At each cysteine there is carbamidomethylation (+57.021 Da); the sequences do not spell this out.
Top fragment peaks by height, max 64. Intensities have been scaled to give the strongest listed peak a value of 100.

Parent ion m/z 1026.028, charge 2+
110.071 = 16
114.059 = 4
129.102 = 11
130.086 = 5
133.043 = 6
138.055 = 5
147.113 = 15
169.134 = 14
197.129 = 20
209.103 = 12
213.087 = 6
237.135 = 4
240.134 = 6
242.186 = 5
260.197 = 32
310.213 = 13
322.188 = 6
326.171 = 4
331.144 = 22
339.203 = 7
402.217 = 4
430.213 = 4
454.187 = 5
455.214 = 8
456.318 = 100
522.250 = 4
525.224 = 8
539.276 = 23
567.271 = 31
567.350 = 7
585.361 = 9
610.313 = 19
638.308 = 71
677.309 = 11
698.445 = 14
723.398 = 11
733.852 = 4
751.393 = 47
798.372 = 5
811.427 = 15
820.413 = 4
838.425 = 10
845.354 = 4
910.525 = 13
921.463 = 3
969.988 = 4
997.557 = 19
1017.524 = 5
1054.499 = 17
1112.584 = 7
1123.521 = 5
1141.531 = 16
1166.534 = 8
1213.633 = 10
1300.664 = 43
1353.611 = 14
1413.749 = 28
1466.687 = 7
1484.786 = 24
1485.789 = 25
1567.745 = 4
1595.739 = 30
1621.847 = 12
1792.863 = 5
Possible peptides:
1. IGCVHAISTDSPDLEPVLK - 99%
Mods: only the fixed ones | Intensity explained: 94% | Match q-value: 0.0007 | Source protein: Kininogen-1 (Kng1, O08677) | Species: Mus musculus | Cleavage: one end was not made by the enzyme | Residues the ladder does not order: I1-C3, P12-D13, P16-V17
Peak labels: H immonium 110.071 | y1-H2O 129.102 | y1-NH3 130.086 | C(cam) immonium 133.043 | y1 147.113 | int. PV-CO 169.134 | int. PV 197.129 | int. HA 209.103 | int. PD 213.087 | int. VH 237.135 | y2-H2O 242.186 | y2 260.197 | int. PVL 310.213 | int. HAI 322.188 | int. PDL 326.171 | b3 331.144 | a4 402.217 | b4 430.213 | int. GCVH 454.187 | int. PDLE 455.214 | y4 456.318 | a5 539.276 | b5 567.271 | y5-H2O 567.350 | y5 585.361 | a6 610.313 | b6 638.308 | b13(2+) 677.309 | y6 698.445 | a7 723.398 | b14(2+) 733.852 | b7 751.393 | b15(2+) 798.372 | y15(2+) 811.427 | b8-H2O 820.413 | b8 838.425 | y8 910.525 | b9-H2O 921.463 | y9 997.557 | p-NH3(2+) 1017.524 | b10 1054.499 | y10 1112.584 | b11-H2O 1123.521 | b11 1141.531 | y11 1213.633 | y12 1300.664 | b13 1353.611 | y13 1413.749 | b14 1466.687 | y14 1484.786 | y14 13C 1485.789 | a15 1567.745 | b15 1595.739 | y15 1621.847

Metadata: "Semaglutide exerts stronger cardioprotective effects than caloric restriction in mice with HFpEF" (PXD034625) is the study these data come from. Sample from Mus musculus. The proteins were cleaved with trypsin. The fragments were produced by HCD.